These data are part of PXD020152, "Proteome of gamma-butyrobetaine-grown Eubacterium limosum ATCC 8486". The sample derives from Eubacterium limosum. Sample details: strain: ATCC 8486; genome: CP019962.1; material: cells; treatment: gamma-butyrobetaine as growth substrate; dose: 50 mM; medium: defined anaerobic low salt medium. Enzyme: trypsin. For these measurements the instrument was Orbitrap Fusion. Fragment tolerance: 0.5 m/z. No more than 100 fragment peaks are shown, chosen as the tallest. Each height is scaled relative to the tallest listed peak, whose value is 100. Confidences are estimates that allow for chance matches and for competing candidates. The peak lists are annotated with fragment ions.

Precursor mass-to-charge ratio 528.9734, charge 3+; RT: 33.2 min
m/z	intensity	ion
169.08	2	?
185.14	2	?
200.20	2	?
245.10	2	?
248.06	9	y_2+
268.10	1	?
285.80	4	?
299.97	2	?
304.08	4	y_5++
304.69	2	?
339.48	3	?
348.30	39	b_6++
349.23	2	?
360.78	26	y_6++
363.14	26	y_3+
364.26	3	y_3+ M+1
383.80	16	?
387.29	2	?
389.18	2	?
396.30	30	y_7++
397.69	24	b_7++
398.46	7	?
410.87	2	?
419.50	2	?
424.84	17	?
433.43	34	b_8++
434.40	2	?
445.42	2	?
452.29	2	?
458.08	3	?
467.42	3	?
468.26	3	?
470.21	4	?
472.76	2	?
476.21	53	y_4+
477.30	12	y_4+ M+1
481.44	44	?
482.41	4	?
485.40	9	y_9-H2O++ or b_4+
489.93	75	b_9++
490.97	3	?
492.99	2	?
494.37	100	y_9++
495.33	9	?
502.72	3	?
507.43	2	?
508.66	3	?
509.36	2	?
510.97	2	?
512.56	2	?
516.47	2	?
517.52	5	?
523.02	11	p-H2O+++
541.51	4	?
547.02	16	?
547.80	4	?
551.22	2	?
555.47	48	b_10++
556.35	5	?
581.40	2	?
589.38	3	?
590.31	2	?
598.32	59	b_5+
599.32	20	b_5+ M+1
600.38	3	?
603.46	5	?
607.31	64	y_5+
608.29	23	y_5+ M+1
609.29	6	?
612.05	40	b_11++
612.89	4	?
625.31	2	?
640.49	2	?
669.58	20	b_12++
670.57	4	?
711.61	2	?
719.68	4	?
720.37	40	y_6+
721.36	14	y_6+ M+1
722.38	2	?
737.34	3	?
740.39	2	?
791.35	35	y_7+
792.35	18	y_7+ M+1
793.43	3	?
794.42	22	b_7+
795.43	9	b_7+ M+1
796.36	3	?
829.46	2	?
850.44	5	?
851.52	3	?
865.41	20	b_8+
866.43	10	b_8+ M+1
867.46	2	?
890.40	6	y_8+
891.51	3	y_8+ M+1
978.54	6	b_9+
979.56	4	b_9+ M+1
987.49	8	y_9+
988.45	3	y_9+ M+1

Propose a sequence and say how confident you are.
#1 KELNIPVALMLDTK	high, 99%